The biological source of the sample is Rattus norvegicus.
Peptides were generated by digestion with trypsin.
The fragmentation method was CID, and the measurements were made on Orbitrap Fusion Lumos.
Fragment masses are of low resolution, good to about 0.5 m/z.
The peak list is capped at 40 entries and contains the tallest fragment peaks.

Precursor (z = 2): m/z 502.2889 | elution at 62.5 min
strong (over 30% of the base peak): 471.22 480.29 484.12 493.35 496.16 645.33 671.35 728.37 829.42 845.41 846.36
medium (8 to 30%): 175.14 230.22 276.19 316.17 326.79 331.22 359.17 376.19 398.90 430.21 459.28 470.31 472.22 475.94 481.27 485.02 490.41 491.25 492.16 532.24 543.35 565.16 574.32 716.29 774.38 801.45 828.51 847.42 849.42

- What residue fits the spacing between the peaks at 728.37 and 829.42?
  Gap 101.05: threonine (T), residue mass 101.05.

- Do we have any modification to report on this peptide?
  Reportable modification: yes; a TMT 6/10/11-plex tag on the N-terminus.

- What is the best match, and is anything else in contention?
  (+229.16)-ELAQGTR
Estimated probability: 98%

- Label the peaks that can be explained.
  m/z 493.35: prec-H2O^2
m/z 728.37: b5
m/z 829.42: b6
m/z 671.35: b4
m/z 645.33: y6
m/z 276.19: y2
m/z 543.35: b3
m/z 175.14: y1
m/z 472.22: b2
m/z 359.17: b1
m/z 532.24: y5
m/z 801.45: a6
m/z 316.17: y3-NH3
m/z 331.22: a1

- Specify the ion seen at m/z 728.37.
  The m/z 728.37 peak is b5, meaning the first 5 residues (ELAQG), charge 1+.

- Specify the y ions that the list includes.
  y1, y2, y5 and y6.